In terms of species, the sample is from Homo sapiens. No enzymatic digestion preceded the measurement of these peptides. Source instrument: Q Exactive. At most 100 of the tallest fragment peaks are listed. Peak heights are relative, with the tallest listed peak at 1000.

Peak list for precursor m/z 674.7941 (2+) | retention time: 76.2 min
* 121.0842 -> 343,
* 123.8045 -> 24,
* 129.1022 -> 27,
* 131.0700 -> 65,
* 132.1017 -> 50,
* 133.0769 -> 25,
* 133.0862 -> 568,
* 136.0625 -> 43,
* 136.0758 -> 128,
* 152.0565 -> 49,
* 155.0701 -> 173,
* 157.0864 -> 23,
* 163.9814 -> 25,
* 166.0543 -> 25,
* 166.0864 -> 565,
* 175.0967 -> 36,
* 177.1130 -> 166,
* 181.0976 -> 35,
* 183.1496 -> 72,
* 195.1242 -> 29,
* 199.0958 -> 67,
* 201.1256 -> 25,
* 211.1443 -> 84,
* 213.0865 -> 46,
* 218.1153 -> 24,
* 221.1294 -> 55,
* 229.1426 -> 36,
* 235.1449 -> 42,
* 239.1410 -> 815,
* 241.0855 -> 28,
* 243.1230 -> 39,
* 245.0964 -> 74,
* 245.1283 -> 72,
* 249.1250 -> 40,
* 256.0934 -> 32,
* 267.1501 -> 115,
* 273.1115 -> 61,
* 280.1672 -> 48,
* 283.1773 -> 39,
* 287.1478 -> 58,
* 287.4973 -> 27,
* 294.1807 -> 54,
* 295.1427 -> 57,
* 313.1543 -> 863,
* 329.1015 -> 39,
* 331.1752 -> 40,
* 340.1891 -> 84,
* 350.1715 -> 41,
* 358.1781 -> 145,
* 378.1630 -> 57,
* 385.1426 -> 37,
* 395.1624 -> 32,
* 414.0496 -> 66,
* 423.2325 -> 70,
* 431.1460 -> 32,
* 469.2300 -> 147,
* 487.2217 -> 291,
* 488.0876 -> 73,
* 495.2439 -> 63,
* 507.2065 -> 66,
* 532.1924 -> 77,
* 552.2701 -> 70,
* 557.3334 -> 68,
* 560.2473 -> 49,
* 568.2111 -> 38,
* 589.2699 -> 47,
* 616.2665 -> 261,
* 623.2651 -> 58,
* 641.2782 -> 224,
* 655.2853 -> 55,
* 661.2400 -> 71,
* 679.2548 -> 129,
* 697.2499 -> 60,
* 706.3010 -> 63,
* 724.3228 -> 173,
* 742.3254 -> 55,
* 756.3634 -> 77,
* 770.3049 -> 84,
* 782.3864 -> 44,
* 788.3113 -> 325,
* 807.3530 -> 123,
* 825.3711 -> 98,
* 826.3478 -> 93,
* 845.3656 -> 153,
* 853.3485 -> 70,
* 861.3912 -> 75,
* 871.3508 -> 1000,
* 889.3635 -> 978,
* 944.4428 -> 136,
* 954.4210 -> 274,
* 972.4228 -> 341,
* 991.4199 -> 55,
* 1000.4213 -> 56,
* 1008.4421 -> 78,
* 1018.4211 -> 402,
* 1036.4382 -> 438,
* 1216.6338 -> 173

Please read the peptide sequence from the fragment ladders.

A precursor at m/z 674.7941 with charge 2+ means a neutral mass of 1347.574 Da.

y-ion series, C-terminus onward, starting at 19.018 (water plus a proton):
y1 166.0864: +147.0686 = F
y2 313.1543: +147.0679 = F
y? 991.4199: +678.2656 = a stretch of undetermined residues
Beyond the last y ion, up to the whole peptide (MH+): 357.16 = a stretch of undetermined residues

b series, reading in from the N-terminus, initial value a proton (1.007):
b2 245.0964: +244.0891 = a mass that would fit D + E, or M(+15.99) + P
b3 358.1781: +113.0817 = L/I
b4 487.2217: +129.0436 = E
b5 616.2665: +129.0448 = E
b7 788.3113: +172.0448 = a mass that would fit D + G
b8 889.3635: +101.0522 = T
b9 1036.4382: +147.0747 = F
From the last b ion up to MH+ less water: 294.13 = possibly F + F

Putting the steps together: [244.0891]LEE[172.0448]TFFF. This is not a full sequence. I and L are not distinguished.

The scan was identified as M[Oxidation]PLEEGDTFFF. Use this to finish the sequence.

244.0891 = M[Oxidation]P (calculated 244.088)
172.0448 = GD (calculated 172.048)
Its calculated mass is 1347.569 Da, and the precursor gives 1347.574.

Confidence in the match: 0.99
Peak labels:
- y1, 166.0864
- b2-CH4SO, 181.0976
- internal PL-CO, 183.1496
- internal PL, 211.1443
- internal TF-CO, 221.1294
- b2, 245.0964
- internal TF, 249.1250
- b3-CH4SO, 294.1807
- y2-H2O, 295.1427
- y2, 313.1543
- internal PLE, 340.1891
- b3, 358.1781
- internal PLEE, 469.2300
- b4, 487.2217
- b5-CH4SO, 552.2701
- b5, 616.2665
- internal PLEEGD, 641.2782
- b6-H2O, 655.2853
- b7-H2O, 770.3049
- b7, 788.3113
- b8-H2O, 871.3508
- b8, 889.3635
- y8, 991.4199
- a9, 1008.4421
- b9-H2O, 1018.4211
- b9, 1036.4382